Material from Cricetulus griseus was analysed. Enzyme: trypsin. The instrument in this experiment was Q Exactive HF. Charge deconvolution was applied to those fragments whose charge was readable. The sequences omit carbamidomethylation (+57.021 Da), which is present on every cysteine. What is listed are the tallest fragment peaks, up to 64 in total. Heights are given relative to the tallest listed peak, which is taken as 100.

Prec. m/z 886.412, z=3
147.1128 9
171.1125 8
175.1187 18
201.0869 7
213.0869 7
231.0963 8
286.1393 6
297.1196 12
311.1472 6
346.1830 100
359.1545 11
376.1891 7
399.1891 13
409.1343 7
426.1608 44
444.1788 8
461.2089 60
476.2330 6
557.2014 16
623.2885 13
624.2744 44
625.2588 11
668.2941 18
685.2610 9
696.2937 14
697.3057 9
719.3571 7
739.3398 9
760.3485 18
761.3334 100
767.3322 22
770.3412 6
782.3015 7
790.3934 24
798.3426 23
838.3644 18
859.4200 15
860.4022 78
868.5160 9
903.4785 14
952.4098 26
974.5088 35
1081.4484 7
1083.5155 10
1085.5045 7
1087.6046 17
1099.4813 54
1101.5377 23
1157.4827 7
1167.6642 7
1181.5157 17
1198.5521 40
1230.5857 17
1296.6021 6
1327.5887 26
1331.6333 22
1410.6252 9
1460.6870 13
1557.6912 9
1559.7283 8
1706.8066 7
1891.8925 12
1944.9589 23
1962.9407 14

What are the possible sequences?
GIDSEGHAANFVETEQIVHYNGNR
Match probability: 90%

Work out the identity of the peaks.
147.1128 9 none
171.1125 8 b2
175.1187 18 y1
201.0869 7 none
213.0869 7 none
231.0963 8 none
286.1393 6 b3
297.1196 12 none
311.1472 6 none
346.1830 100 y3
359.1545 11 int. TEQ
376.1891 7 int. FVE
399.1891 13 none
409.1343 7 none
426.1608 44 none
444.1788 8 none
461.2089 60 none
476.2330 6 none
557.2014 16 none
623.2885 13 y5
624.2744 44 none
625.2588 11 none
668.2941 18 a7
685.2610 9 none
696.2937 14 b7
697.3057 9 none
719.3571 7 none
739.3398 9 a8
760.3485 18 y6
761.3334 100 none
767.3322 22 b8
770.3412 6 b15-H2O²⁺
782.3015 7 none
790.3934 24 none
798.3426 23 none
838.3644 18 b9
859.4200 15 y7
860.4022 78 none
868.5160 9 none
903.4785 14 none
952.4098 26 b10
974.5088 35 none
1081.4484 7 none
1083.5155 10 none
1085.5045 7 none
1087.6046 17 none
1099.4813 54 b11
1101.5377 23 none
1157.4827 7 none
1167.6642 7 none
1181.5157 17 b12-NH3
1198.5521 40 b12
1230.5857 17 none
1296.6021 6 none
1327.5887 26 b13
1331.6333 22 none
1410.6252 9 b14-H2O
1460.6870 13 none
1557.6912 9 b15
1559.7283 8 none
1706.8066 7 none
1891.8925 12 none
1944.9589 23 none
1962.9407 14 none

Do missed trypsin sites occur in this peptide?
The peptide contains none.

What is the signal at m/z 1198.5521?
The m/z 1198.5521 peak is b12, meaning the first 12 residues (GIDSEGHAANFV), charge 1+.

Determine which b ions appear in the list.
b2, b3, b7, b8, b9, b10, b11, b12, b13 and b15.